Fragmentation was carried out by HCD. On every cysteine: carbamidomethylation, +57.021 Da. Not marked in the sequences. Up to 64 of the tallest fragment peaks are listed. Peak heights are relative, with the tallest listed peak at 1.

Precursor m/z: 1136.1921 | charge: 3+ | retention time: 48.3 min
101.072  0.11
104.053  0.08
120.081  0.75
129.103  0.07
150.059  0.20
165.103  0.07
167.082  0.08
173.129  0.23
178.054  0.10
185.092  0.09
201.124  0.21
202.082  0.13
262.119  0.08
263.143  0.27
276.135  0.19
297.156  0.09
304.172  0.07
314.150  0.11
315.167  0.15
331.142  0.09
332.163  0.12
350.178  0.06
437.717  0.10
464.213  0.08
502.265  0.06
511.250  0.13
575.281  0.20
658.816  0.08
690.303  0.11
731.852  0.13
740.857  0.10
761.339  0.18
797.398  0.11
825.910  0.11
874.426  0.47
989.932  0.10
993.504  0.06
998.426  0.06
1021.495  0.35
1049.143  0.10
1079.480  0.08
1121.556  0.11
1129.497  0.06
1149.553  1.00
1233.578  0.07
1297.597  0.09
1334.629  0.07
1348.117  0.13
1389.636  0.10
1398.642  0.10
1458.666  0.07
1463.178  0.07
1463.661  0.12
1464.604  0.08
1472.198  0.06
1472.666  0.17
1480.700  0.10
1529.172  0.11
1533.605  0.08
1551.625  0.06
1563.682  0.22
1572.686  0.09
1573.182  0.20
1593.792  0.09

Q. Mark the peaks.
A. Q immonium 101.07; M immonium 104.05; F immonium 120.08; y1 150.06; internal-PS-H2O 167.08; internal-SI-CO 173.13; internal-PS 185.09; internal-SI 201.12; internal-NS 202.08; internal-FN 262.12; y2 263.14; internal-FQ 276.14; internal-NSI-H2O 297.16; internal-NSI 315.17; internal-CGI 331.14; y3-H2O 332.16; y3 350.18; b7²⁺ 437.72; b3 464.21; internal-PSFLG 502.27; b8²⁺ 511.25; b9²⁺ 575.28; b11-NH3²⁺ 658.82; b5 690.30; b12-H2O²⁺ 731.85; b12²⁺ 740.86; b6 761.34; b13²⁺ 797.40; b14²⁺ 825.91; b7 874.43; a8 993.50; b8 1021.50; y9 1079.48; a9 1121.56; y20²⁺ 1129.50; b9 1149.55; b22²⁺ 1297.60; b23²⁺ 1348.12; b24-H2O²⁺ 1389.64; b24²⁺ 1398.64; b25-H2O²⁺ 1463.18; b12 1480.70; b26²⁺ 1529.17; b13 1593.79

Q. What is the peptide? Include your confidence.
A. FRCPEALFQPSFLGMESCGIHETTFNSIM
Match confidence: 99%

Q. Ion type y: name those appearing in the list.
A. y1, y2, y3, y9 and y20.